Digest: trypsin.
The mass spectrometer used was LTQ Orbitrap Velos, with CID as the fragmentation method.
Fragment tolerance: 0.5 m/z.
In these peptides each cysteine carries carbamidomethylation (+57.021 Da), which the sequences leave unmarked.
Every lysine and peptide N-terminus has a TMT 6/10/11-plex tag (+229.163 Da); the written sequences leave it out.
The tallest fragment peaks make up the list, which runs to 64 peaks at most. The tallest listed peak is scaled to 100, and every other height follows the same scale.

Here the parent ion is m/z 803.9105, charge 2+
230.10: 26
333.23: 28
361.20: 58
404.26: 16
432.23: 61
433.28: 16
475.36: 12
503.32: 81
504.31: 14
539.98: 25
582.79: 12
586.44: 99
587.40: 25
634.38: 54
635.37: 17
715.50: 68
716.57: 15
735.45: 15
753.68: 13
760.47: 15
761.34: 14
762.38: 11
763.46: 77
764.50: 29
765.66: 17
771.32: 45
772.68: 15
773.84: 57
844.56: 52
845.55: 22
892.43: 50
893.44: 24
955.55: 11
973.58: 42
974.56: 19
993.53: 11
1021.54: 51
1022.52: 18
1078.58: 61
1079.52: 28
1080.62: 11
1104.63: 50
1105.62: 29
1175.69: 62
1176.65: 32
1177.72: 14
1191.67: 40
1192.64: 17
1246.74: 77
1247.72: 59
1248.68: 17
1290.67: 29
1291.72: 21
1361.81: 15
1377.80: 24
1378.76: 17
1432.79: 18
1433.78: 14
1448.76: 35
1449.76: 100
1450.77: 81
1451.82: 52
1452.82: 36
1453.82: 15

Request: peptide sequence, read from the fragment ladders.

The 2+ precursor at m/z 803.9105 corresponds to a neutral mass of 1605.806 Da.

The y series is read from the C-terminus and starts from water plus a proton (19.018):
y? 586.44: +567.42 = an unresolved gap
y? 715.50: +129.06 = E
y? 844.56: +129.06 = E
y? 973.58: +129.02 = E
y? 1104.63: +131.05 = M
y? 1175.69: +71.06 = A
y? 1246.74: +71.05 = A
What is left from the last y ion to MH+: 360.07 = M with the terminal +229.16

b series | from N-terminus | start H+ (1.007):
b1 361.20: +360.19 = M with the terminal +229.16
b2 432.23: +71.03 = A
b3 503.32: +71.09 = A
b4 634.38: +131.06 = M
b5 763.46: +129.08 = E
b6 892.43: +128.97 = E
b7 1021.54: +129.11 = E
b8 1078.58: +57.04 = G
b9 1191.67: +113.09 = L/I
b10 1290.67: +99.00 = V
b11 1361.81: +71.14 = A
b12 1432.79: +70.98 = A
From the end of the b ladder to the whole peptide (MH+, less water): 156.01 = R

This spectrum was matched to MAAMEEEGLVAAR, which has a computed mass of 1605.806 Da. Note that the steps do not separate L from I.

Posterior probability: 99%
Fragment matches:
y6	586.44
b3	503.32
y12	1246.74
b5	763.46
y7	715.50
y11	1175.69
b8	1078.58
b2	432.23
y12+i	1247.72
b1	361.20
b4	634.38
y8	844.56
b7	1021.54
y10	1104.63
b6	892.43
y9	973.58
b9	1191.67
y11+i	1176.65
y10+i	1105.62
b5+i	764.50
b10	1290.67
a1	333.23
b8+i	1079.52
y6+i	587.40
b6+i	893.44
y8+i	845.55
b10+i	1291.72
y9+i	974.56
b7+i	1022.52
b12	1432.79
b4+i	635.37
b9+i	1192.64
b2+i	433.28
a2	404.26
b11	1361.81
a5	735.45
y7+i	716.57
b12+i	1433.78
b3+i	504.31
a3	475.36
a7	993.53
y9-H2O	955.55